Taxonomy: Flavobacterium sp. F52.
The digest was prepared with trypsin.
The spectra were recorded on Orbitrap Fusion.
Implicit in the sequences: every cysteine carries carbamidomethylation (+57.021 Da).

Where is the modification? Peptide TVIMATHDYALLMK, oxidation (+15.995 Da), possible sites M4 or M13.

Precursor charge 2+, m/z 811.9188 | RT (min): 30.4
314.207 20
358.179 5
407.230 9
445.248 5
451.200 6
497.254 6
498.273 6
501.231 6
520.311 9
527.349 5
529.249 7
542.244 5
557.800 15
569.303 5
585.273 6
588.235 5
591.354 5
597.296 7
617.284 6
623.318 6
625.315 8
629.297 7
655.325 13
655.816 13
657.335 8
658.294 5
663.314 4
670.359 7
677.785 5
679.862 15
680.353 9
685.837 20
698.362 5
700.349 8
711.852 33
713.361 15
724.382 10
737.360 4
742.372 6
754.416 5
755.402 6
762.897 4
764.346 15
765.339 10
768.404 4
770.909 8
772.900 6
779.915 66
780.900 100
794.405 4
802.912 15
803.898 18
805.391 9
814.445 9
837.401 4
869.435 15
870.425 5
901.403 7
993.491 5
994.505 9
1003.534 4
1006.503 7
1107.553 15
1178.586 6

The peptide is TVIMATHDYALLM[Oxidation]K; the site is M13. y3 at 407.230, y4 at 520.311 and y9 at 1107.553 will fit M13 but will not fit M4.

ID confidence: 0.95
Close rivals: TIVMATHDYALLM[Oxidation]K (prob. 0.05)
Fragment assignments (top candidate):
- b3, 314.207
- y3, 407.230
- b4, 445.248
- b5-18, 498.273
- y4, 520.311
- y5, 591.354
- y11-64^2+, 623.318
- y11^2+, 655.325
- y12-64^2+, 679.862
- y12^2+, 711.852
- y6, 754.416
- p-64^2+, 779.915
- p-18^2+, 802.912
- y8, 1006.503
- y9, 1107.553
- y10, 1178.586